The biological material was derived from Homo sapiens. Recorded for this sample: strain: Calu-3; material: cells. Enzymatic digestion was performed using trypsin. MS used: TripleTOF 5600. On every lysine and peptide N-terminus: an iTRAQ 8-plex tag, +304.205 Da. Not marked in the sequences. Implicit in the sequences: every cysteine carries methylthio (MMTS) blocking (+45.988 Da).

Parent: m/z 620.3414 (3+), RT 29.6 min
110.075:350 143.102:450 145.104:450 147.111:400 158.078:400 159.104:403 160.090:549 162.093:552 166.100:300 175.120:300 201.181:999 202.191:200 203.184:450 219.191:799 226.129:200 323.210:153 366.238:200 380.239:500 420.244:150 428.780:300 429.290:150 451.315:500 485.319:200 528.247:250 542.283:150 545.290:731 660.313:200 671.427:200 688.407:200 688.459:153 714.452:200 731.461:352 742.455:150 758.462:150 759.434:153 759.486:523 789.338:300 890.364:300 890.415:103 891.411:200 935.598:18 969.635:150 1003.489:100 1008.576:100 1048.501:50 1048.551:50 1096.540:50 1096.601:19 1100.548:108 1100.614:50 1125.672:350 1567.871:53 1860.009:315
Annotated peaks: 175.120: y1, 380.239: b5^2+, 428.780: b6^2+, 485.319: b7^2+, 528.247: y4-17, 545.290: y4, 660.313: y5, 671.427: b4-17, 688.459: b4, 742.455: b5-17, 759.486: b5, 789.338: y6, 890.415: y7, 969.635: b7, 1003.489: y8, 1100.548: y9
Likeliest peptide: RGLGAPLTEDQQNR
Confidence: almost certain, 99%
Mods: only the fixed ones | Mass error: +3.2 ppm | Backbone bonds with an ion: 8 of 13 | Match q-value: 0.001 | Protein: TRIO and F-actin-binding protein (TRIOBP, Q9H2D6) | Location: 2008-2021 | Taxon: Homo sapiens